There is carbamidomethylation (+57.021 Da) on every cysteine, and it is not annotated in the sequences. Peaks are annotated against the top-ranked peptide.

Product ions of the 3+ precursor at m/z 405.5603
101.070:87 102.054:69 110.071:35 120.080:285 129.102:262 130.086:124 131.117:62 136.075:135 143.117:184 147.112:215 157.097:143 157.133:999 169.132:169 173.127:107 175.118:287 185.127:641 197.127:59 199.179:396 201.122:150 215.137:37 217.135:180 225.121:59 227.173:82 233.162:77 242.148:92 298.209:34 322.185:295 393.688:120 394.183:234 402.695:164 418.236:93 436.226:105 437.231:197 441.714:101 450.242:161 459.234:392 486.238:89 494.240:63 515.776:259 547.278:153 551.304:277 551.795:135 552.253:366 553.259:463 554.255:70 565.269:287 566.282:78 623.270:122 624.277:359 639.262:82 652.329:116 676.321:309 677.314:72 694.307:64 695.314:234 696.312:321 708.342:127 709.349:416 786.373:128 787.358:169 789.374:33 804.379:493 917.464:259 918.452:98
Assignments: 101.070 imm Q | 102.054 imm E | 129.102 y1-H2O | 130.086 y1-NH3 | 147.112 y1 | 157.133 a2 | 185.127 b2 | 199.179 int. LL-CO | 227.173 int. LL | 242.148 int. LQ | 298.209 b3 | 393.688 y6-H2O^2 | 394.183 y6-NH3^2 | 402.695 y6^2 | 418.236 y3 | 459.234 y7^2 | 515.776 y8^2 | 547.278 y4 | 676.321 y5 | 786.373 y6-H2O | 787.358 y6-NH3 | 804.379 y6 | 917.464 y7
Call: LALLQEERDK [99%]
Mods: none | Theoretical neutral mass: 1213.6667 Da | Cleavages seen: 7 of 9 | Protein's organism: Homo sapiens | Measured neutral mass: 1213.659 Da

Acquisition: The origin of the sample is Homo sapiens. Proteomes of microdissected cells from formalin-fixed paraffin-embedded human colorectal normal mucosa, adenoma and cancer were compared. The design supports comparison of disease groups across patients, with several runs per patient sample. Recorded for this sample: material: colorectal tissue, microdissected cells (FFPE); clinical group: adenoma. The protease used was trypsin. Note that fragmentation was by HCD.